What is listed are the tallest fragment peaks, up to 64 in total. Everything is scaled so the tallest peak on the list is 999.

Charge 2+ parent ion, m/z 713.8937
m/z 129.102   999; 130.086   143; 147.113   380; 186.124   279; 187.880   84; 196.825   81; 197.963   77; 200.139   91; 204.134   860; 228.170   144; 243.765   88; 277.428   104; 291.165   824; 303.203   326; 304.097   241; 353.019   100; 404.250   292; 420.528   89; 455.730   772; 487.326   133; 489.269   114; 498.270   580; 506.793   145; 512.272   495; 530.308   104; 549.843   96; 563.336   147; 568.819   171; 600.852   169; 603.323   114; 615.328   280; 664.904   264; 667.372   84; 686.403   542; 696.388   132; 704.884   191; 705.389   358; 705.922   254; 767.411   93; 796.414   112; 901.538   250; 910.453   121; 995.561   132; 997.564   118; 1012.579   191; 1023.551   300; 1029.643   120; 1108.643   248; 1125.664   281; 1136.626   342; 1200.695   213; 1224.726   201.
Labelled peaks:
129.10 y1-H2O
204.13 y2
291.17 y3
455.73 b7^2+
512.27 b8^2+
147.11 y1
705.39 parent-NH3^2+
1136.63 b9
1023.55 b8
404.25 y4
186.12 y2-H2O
704.88 parent-H2O^2+
568.82 b9^2+
130.09 y1-NH3
910.45 b7
603.32 b10-H2O^2+
796.41 b6
530.31 b4
667.37 b5
Potential peptides:
#1 RPLYHENILSGK (confidence 0.99)
Mods: none
Formula: C64H103N19O18
Calculated mass: 1425.7728 Da
Error: -0.0 ppm
Cleavages seen: 8 of 11
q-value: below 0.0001
Measured neutral mass: 1425.773 Da

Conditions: Sample from Maribacter sp. MAR_2009_72. Recorded for this sample: strain: MAR_2009_72 (DSM 29384); material: cells; medium: HaHa_100V with 0.3 g/L casamino acids; treatment: galactose; dose: 2 g/L; time: harvest at OD600 0.25. Proteolysis: trypsin. Acquired on Q Exactive HF with HCD.